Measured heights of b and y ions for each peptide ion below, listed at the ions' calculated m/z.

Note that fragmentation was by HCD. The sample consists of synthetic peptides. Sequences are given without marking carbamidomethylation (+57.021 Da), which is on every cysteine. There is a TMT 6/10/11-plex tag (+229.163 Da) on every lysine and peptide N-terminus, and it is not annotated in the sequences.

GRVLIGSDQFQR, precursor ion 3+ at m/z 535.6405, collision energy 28
514.309 | 100 "b8(2+)"
175.119 | 15 "y1"
651.872 | 15 "b10(2+)"
715.901 | 15 "b11(2+)"
837.385 | 15 "y7"

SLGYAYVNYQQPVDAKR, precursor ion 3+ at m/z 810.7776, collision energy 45
721.408 | 100 "b5"
650.371 | 77 "b4"
884.472 | 52 "b6"
487.308 | 50 "b3"
603.414 | 36 "y3"
317.202 | 34 "b1"
175.119 | 31 "y1"
914.562 | 23 "y6"
430.286 | 19 "b2"
302.211 | 13 "y3(2+)"
1097.583 | 12 "b8"
983.540 | 10 "b7"
457.785 | 5 "y6(2+)"
718.441 | 4 "y4"
1170.679 | 3 "y8"
359.724 | 2 "y4(2+)"
532.377 | 2 "y2"
667.375 | 2 "y9(2+)"
817.509 | 2 "y5"
1042.621 | 2 "y7"
1333.743 | 2 "y9"
1388.705 | 2 "b10"
1447.786 | 2 "y10"
724.396 | 1 "y10(2+)"
1260.646 | 1 "b9"
1546.854 | 1 "y11"

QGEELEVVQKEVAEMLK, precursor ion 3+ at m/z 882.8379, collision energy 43
376.276 | 100 "y1"
915.462 | 76 "b6"
673.335 | 65 "b4"
358.229 | 59 "b1"
1014.531 | 52 "b7"
544.293 | 41 "b3"
786.419 | 37 "b5"
489.360 | 36 "y2"
864.483 | 34 "b11(2+)"
620.400 | 33 "y3"
820.480 | 33 "y5"
749.443 | 23 "y4"
1113.599 | 22 "b8"
415.250 | 19 "b2"
919.548 | 17 "y6"
799.961 | 14 "b10(2+)"
914.017 | 13 "b12(2+)"
1014.057 | 13 "b14(2+)"
1048.591 | 13 "y7"
949.535 | 12 "b13(2+)"
1241.657 | 12 "b9"
703.428 | 10 "y8(2+)"
816.992 | 10 "y10(2+)"
767.457 | 7 "y9(2+)"
866.526 | 6 "y11(2+)"
931.047 | 4 "y12(2+)"
1145.142 | 4 "y16(2+)"
1079.577 | 3 "b15(2+)"

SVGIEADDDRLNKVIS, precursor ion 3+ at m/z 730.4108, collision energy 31
587.361 | 100 "y8(2+)"
644.875 | 42 "y9(2+)"
529.848 | 33 "y7(2+)"
737.907 | 18 "y11(2+)"
715.419 | 17 "b5"
901.483 | 13 "b7"
317.202 | 8 "b1"
586.376 | 8 "b4"
416.271 | 7 "b2"
644.323 | 6 "b10(2+)"
887.481 | 6 "y14(2+)"
1131.537 | 6 "b9"
702.388 | 5 "y10(2+)"
937.015 | 5 "y15(2+)"
473.292 | 4 "b3"
789.503 | 4 "y5"
786.456 | 3 "b6"
802.428 | 3 "y12(2+)"
219.134 | 2 "y2"
675.460 | 2 "y4"
757.886 | 2 "b12(2+)"
318.202 | 1 "y3"
858.970 | 1 "y13(2+)"